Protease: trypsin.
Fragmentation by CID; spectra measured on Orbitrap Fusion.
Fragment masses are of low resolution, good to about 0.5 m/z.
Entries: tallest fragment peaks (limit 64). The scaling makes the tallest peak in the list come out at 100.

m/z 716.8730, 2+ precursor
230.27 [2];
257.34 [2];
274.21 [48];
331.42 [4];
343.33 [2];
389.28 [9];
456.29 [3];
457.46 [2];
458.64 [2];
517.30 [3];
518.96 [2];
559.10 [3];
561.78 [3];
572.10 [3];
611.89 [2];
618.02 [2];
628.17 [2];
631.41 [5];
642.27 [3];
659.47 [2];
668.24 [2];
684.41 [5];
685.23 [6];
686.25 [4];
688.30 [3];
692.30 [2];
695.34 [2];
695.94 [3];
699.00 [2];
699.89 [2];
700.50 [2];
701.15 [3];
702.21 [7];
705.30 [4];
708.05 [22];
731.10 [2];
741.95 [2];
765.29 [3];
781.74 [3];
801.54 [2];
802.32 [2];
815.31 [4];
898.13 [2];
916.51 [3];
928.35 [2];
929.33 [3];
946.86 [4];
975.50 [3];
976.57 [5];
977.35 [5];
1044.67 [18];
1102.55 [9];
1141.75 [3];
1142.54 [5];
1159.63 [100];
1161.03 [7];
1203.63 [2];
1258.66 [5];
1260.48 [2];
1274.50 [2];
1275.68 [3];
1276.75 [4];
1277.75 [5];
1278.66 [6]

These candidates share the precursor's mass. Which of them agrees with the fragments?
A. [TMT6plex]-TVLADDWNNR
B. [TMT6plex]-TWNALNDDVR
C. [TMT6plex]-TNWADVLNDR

Option B. b and y ion matches: 3 for A, 17 for B and 9 for C.

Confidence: high, 99%
Matched peaks:
* 1159.63 = b8
* 274.21 = y2
* 708.05 = p-H2O++
* 1044.67 = b7
* 389.28 = y3
* 1102.55 = y9
* 684.41 = b4-H2O
* 1142.54 = b8-NH3
* 1258.66 = b9
* 631.41 = b3
* 916.51 = y8
* 517.30 = b2